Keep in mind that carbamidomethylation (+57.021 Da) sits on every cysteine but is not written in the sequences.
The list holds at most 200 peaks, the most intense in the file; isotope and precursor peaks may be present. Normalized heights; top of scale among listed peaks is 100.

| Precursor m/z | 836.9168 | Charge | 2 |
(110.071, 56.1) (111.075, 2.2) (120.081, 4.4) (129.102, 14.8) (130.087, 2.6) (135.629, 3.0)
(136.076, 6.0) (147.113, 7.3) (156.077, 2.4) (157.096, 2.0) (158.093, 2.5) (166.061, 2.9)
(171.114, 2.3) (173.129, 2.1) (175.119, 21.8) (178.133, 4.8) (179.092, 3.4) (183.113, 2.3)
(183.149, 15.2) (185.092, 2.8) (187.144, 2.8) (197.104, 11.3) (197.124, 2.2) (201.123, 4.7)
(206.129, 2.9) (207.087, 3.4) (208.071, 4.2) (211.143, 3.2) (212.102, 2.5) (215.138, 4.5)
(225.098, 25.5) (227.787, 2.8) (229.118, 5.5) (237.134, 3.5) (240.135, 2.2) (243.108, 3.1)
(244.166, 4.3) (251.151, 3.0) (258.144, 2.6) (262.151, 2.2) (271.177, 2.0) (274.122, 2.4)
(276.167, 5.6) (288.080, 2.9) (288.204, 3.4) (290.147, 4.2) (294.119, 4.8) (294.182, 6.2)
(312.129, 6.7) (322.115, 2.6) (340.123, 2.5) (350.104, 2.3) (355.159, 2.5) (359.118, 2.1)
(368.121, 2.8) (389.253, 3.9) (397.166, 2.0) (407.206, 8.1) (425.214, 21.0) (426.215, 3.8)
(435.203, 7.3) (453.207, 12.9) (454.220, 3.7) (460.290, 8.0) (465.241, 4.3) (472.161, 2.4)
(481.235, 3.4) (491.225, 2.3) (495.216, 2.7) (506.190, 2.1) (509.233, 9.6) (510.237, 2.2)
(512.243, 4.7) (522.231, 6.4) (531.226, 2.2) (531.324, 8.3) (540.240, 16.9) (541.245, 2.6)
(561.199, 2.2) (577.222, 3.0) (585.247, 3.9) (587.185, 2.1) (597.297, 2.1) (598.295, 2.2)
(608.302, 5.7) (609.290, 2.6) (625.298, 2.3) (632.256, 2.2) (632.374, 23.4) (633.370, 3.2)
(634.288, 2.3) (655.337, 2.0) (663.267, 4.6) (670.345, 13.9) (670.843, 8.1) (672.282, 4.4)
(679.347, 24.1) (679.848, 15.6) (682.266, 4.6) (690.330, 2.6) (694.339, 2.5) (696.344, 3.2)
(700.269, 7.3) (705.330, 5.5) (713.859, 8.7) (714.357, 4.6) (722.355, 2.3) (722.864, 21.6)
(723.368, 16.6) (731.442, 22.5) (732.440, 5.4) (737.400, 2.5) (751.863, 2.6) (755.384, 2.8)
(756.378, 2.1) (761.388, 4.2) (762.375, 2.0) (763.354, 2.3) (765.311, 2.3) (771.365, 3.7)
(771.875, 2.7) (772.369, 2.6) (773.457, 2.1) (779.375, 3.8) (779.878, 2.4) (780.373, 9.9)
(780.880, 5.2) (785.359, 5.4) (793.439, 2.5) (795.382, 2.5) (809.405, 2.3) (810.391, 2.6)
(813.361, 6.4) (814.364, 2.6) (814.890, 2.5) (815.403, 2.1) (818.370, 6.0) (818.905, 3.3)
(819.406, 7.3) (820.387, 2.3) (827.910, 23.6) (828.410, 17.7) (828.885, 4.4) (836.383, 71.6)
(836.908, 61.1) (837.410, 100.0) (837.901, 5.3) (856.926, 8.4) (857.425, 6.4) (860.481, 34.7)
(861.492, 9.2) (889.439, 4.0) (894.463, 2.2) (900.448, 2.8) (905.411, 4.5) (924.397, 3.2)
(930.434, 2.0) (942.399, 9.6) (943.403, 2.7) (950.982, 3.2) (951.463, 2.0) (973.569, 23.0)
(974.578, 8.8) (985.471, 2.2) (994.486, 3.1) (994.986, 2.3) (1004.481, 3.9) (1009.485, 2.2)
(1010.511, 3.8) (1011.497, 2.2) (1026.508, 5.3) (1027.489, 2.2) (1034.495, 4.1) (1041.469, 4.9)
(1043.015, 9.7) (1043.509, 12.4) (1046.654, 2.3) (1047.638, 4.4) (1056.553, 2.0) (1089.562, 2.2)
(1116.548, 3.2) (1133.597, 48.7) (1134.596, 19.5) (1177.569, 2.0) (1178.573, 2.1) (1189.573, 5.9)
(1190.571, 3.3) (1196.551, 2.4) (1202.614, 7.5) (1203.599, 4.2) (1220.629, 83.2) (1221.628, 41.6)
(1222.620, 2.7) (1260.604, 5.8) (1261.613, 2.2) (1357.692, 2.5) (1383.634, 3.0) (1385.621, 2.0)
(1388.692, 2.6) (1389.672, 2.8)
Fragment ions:
  175.119 y(1)
  288.204 y(2)
  389.253 y(3)
  460.290 y(4)
  531.324 y(5)
  632.374 y(6)
  731.442 y(7)
  860.481 y(8)
  973.569 y(9)
  1133.597 y(10)
  1220.629 y(11)
  1357.692 y(12)
  679.347 y(12)(2+)
  722.864 y(13)(2+)
  780.373 y(14)(2+)
  229.118 b(2)
  453.207 b(4)
  540.240 b(5)
  700.269 b(6)
  813.361 b(7)
  942.399 b(8)
  1041.469 b(9)
  1385.621 b(13)
  158.093 y(1)-NH3
  271.177 y(2)-NH3
  1202.614 y(11)-H2O
  1203.599 y(11)-NH3
  670.345 y(12)-H2O(2+)
  713.859 y(13)-H2O(2+)
  771.365 y(14)-H2O(2+)
  435.203 b(4)-H2O
  522.231 b(5)-H2O
  682.266 b(6)-H2O
  924.397 b(8)-H2O
  201.123 a(2)
  425.214 a(4)
  512.243 a(5)
  785.359 a(7)
  827.910 prec-H2O(2+)
  187.144 int(TL-CO)
  197.104 int(SH-CO)
  207.087 int(SH-H2O)
  215.138 int(TL)
  225.098 int(SH)
  274.122 int(CL)
  294.119 int(SHS-H2O)
  312.129 int(SHS)
  322.115 int(DSH-H2O)
  340.123 int(DSH)
  472.161 int(SHSC)
  110.071 immonium H
  111.075 immonium H isotope
  426.215 a(4) isotope
  541.245 b(5) isotope
  670.843 y(12)-H2O(2+) isotope
  679.848 y(12)(2+) isotope
  714.357 y(13)-H2O(2+) isotope
  723.368 y(13)(2+) isotope
  732.440 y(7) isotope
  780.880 y(14)(2+) isotope
  814.364 b(7) isotope
  828.410 prec-H2O(2+) isotope
  861.492 y(8) isotope
  943.403 b(8) isotope
  974.578 y(9) isotope
  1134.596 y(10) isotope
  1221.628 y(11) isotope
Plausible peptides:
- LDSHSCLEVTAATLR (99%)
Precursor mass error: -3.6 ppm
Protein: Aminopeptidase B (Rnpep, Q8VCT3)
Position in protein: 80-94
Observed mass: 1671.819 Da

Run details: Species: Mus musculus. Enzyme: trypsin. Acquired on Orbitrap Exploris 480 with HCD.